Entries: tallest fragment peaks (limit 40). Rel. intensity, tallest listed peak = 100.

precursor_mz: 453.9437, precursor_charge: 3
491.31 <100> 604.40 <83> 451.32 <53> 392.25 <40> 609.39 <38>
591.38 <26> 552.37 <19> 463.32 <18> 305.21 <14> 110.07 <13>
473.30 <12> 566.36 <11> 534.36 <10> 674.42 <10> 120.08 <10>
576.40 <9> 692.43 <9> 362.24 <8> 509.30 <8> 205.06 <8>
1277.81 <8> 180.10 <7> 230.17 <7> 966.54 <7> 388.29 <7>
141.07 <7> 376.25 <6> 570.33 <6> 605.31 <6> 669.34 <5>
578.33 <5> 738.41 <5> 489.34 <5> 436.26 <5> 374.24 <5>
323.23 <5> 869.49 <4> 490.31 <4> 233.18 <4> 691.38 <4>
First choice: [TMTpro]-SVLM[Oxidation]GTK[TMTpro] (secure)
Chemical formula: C47[13C]14H108N10[15N]4O17S; Calculated mass: 1358.8089 Da; Precursor error: +0.3 ppm; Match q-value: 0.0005; Order taken from the database: none
Identified fragments: y1 = 451.32, y2 = 552.37, y3 = 609.39, b1 = 392.25, b2 = 491.31, b3 = 604.40, y2-H2O = 534.36, y3-H2O = 591.38, y4-CH4SO = 692.43, y4-H2O = 738.41, b2-H2O = 473.30, a2 = 463.32, a3 = 576.40, int M[Oxidation]G = 205.06, cleaved tag = 305.21

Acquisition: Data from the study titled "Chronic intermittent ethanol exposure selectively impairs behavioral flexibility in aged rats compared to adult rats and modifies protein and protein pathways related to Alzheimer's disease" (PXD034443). The sample material stems from Rattus norvegicus. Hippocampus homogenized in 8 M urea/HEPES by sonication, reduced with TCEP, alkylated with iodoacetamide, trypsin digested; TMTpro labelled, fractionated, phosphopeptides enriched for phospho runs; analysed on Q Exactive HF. Enzyme used for proteolysis: trypsin. The mass spectrometer used for acquisition was Q Exactive HF.